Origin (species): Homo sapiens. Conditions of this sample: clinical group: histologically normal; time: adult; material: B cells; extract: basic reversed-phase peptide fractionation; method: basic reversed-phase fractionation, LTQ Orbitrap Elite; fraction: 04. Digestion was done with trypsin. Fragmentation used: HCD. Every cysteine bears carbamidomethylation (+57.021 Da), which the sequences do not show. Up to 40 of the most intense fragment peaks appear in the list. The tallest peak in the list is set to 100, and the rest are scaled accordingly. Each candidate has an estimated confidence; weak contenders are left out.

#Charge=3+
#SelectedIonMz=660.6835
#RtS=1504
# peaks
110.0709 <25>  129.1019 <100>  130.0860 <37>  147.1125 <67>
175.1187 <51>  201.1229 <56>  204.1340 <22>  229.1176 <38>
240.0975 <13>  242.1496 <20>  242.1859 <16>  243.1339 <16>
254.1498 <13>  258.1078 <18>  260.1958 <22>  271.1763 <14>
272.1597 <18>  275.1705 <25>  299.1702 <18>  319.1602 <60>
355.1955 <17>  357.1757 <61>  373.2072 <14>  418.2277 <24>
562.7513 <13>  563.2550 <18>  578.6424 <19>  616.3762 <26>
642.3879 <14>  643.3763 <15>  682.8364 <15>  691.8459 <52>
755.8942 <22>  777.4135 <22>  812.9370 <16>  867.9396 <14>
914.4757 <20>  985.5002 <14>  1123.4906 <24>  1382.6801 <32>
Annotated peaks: 110.0709 -> imm H, 129.1019 -> y(1)-H2O, 130.0860 -> y(1)-NH3, 147.1125 -> y(1), 201.1229 -> a(2), 229.1176 -> b(2), 240.0975 -> EQ-H2O internal, 242.1496 -> QL internal, 242.1859 -> y(2)-H2O, 258.1078 -> EQ internal, 260.1958 -> y(2), 357.1757 -> b(3), 682.8364 -> y(11)-H2O++, 691.8459 -> y(11)++, 755.8942 -> y(12)++, 777.4135 -> y(6), 914.4757 -> y(7), 1382.6801 -> y(11)
Assignment: VEQLKPYHAHKEEMIK - 99%
Modified residues: none; Molecular formula: C89H142N24O25S; Intensity explained: 58%; Cleavages seen: 8 of 15; Species: Homo sapiens; Measured neutral mass: 1979.029 Da; Residues the ladder does not order: V1-E2, P6-A9, K11-M14